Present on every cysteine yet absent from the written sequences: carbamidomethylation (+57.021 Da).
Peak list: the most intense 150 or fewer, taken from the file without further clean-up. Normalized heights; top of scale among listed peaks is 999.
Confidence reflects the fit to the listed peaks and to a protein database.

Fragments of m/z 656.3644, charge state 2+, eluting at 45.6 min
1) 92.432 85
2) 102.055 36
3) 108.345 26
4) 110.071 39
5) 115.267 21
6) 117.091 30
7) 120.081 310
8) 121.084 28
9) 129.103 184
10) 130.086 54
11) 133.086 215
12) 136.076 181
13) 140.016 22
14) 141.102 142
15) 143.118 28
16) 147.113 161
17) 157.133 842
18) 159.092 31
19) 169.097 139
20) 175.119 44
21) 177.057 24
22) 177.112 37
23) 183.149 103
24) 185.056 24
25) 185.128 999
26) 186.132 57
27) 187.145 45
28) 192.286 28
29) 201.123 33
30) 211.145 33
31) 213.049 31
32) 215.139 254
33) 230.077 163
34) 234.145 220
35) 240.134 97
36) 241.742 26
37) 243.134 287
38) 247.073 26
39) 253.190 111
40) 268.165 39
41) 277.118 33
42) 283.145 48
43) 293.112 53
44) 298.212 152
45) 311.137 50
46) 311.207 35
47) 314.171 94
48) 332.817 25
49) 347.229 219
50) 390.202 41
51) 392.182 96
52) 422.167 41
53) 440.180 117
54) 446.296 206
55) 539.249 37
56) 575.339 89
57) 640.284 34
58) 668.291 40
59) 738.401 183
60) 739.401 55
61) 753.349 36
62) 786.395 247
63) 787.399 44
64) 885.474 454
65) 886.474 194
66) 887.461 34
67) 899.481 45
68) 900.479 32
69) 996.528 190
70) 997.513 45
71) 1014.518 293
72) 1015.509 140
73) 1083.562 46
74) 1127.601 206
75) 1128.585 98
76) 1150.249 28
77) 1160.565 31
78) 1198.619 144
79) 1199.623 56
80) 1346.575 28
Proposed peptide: IALEFYEVLSK
Confidence: 0.99
Alternatives: none close
Modified residues: none; Precursor mass error: +1.6 ppm; Matched intensity: 72%; Backbone bonds with an ion: 10 of 10; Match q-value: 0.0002; Species: Helicobacter pylori; Precursor neutral mass: 1310.714 Da
Explained peaks:
- 147.113: y1 +K
- 234.145: y2 +S
- 347.229: y3 +L
- 446.296: y4 +V
- 575.339: y5 +E
- 738.401: y6 +Y
- 885.474: y7 +F
- 1014.518: y8 +E
- 1127.601: y9 +L
- 1198.619: y10 +A
- 185.128: b2 +IA
- 298.212: b3 +L
- 129.103: y1-H2O
- 130.086: y1-NH3
- 157.133: a2
- 201.123: internal LS
- 215.139: internal LE-CO
- 243.134: internal LE
- 277.118: internal EF
- 283.145: internal FY-CO
- 293.112: internal YE
- 311.137: internal FY
- 314.171: internal ALE
- 390.202: internal LEF
- 392.182: internal YEV
- 422.167: internal EFY-H2O
- 440.180: internal EFY
- 539.249: internal FYEV
- 102.055: E immonium
- 120.081: F immonium
- 136.076: Y immonium
- 121.084: F immonium iso1
- 186.132: b2 iso1
- 739.401: y6 iso1
- 886.474: y7 iso1
- 1015.509: y8 iso1
- 1199.623: y10 iso1

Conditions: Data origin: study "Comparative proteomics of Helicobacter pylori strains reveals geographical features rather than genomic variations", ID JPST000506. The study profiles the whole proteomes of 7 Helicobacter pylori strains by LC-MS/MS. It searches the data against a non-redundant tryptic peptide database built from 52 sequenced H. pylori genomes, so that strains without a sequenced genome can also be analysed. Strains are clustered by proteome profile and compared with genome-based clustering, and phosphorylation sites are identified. Conditions of this sample: organism: Helicobacter pylori. The protease used was trypsin.